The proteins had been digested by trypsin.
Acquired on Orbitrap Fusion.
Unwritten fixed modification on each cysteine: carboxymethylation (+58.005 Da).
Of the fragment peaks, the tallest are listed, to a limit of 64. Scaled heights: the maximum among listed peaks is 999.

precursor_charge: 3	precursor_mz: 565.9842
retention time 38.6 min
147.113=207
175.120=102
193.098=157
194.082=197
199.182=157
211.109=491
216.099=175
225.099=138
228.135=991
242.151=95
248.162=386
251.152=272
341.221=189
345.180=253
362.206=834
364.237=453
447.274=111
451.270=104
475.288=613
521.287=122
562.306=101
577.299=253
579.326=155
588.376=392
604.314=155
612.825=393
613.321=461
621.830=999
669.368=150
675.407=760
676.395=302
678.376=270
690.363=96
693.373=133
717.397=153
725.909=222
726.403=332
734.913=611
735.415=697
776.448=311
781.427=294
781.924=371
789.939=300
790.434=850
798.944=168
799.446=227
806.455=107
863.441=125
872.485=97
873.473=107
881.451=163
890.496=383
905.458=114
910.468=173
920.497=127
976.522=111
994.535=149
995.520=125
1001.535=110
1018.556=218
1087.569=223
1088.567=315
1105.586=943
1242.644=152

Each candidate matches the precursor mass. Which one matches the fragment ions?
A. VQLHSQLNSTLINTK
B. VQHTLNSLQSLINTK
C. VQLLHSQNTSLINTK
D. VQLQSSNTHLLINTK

Best fit: C

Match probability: 0.99
Assigned peaks:
147.113  y1
248.162  y2
362.206  y3
475.288  y4
588.376  y5
675.407  y6
776.448  y7
890.496  y8
1018.556  y9
1105.586  y10
1242.644  y11
621.830  y11++
678.376  y12++
734.913  y13++
798.944  y14++
228.135  b2
341.221  b3
806.455  b7
920.497  b8
345.180  y3-NH3
872.485  y8-H2O
873.473  y8-NH3
1001.535  y9-NH3
1087.569  y10-H2O
1088.567  y10-NH3
612.825  y11-H2O++
613.321  y11-NH3++
669.368  y12-H2O++
725.909  y13-H2O++
726.403  y13-NH3++
789.939  y14-H2O++
790.434  y14-NH3++
211.109  b2-NH3
216.099  int(SQ)
225.099  int(HS)
242.151  int(QL)
251.152  int(LH)
364.237  int(LLH)
451.270  int(LLHS)
735.415  y13++ isotope
799.446  y14++ isotope